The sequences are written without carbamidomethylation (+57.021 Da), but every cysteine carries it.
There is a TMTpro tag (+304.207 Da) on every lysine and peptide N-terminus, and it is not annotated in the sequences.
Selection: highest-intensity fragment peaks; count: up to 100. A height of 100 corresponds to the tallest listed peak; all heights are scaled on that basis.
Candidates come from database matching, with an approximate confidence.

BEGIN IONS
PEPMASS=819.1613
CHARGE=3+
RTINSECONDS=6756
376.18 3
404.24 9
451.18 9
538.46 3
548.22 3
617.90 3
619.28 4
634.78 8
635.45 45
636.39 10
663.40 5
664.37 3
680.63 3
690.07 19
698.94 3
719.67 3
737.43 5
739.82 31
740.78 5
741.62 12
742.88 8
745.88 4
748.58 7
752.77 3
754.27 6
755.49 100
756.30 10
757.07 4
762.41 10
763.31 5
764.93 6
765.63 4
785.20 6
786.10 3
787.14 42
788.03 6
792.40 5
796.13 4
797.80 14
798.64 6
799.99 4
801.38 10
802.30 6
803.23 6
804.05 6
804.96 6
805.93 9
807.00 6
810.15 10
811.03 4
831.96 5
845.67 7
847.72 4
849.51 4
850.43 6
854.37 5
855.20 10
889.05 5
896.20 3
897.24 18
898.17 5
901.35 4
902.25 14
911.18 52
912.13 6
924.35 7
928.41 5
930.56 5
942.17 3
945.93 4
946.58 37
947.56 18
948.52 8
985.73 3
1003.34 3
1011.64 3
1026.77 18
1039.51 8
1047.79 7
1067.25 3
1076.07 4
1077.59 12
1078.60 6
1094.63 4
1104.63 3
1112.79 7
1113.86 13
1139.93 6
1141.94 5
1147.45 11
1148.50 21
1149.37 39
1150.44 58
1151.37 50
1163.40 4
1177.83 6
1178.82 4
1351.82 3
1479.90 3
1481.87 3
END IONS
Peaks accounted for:
- 451.18: y1
- 538.46: y2
- 635.45: y3
- 748.58: y4
- 946.58: y6
- 690.07: y7(2+)
- 847.72: y10(2+)
- 897.24: y11(2+)
- 1026.77: y13(2+)
- 404.24: b1
- 663.40: b3
- 762.41: b4
- 1077.59: b7
- 755.49: b8(2+)
- 911.18: b11(2+)
- 930.56: b6-18
- 902.25: b11-18(2+)
- 636.39: y3 M+1
- 763.31: b4 M+1
- 947.56: y6 M+1
- 1078.60: b7 M+1
First choice: VCVVSVEKPTLPSK
Chance of being right: 0.99
PTMs: only the fixed ones | Formula: C92[13C]21H194N20[15N]6O30S | Error: -3.3 ppm | Intensity explained: 39% | Measured neutral mass: 2454.462 Da | Stretches of unproven order: C2-V3, S5-E7, P9-T10

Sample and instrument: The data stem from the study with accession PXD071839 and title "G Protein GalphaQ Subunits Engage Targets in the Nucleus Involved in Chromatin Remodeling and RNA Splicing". This sample is of Homo sapiens origin. Recorded for this sample: strain: HEK293A; material: cells; extract: streptavidin pulldown of biotinylated proteins; multiplexed conditions: Galphaq(Q209L)-TurboID, Galphaq(wild type)-TurboID, TurboID-CaaX control. The digestion used trypsin. Fragmentation was carried out by CID, with Orbitrap Fusion as the instrument. MS2 resolution: low (0.5 m/z tolerance).